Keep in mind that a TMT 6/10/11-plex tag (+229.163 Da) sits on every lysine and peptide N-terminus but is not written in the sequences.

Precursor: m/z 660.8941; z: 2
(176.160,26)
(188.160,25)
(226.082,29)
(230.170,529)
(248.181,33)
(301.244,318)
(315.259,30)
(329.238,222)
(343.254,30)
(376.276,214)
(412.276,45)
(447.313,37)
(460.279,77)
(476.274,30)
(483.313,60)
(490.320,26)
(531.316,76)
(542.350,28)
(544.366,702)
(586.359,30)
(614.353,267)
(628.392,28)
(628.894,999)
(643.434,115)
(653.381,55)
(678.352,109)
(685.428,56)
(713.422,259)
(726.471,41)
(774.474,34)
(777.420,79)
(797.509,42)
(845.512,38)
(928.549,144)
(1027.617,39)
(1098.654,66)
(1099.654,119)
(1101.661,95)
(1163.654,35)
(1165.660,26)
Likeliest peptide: VM[Oxidation]AMVPAK [medium] or VMAM[Oxidation]VPAK [very low]
Localization is not certain.
Observed mass: 1319.774 Da
Fragment annotation (first sequence):
230.170	cleaved tag
301.244	a1+
329.238	b1+
376.276	y1+
412.276	b2-CH4SO+
447.313	y2+
476.274	b2+
483.313	b3-CH4SO+
544.366	y3+
614.353	b4-CH4SO+
628.894	precursor-CH4SO++
643.434	y4+
678.352	b4+
713.422	b5-CH4SO+
774.474	y5+
777.420	b5+
845.512	y6+
928.549	y7-CH4SO+

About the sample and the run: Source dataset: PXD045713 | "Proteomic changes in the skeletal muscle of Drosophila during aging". The biological material was derived from Drosophila melanogaster. Conditions of this sample: run type: fraction series; strain: w1118; material: thorax (skeletal muscle), male; mixed conditions: age 1 week and 8 weeks; fraction: 15. The protease used was trypsin. Peptides were fragmented with HCD and the spectra were recorded on Orbitrap Fusion.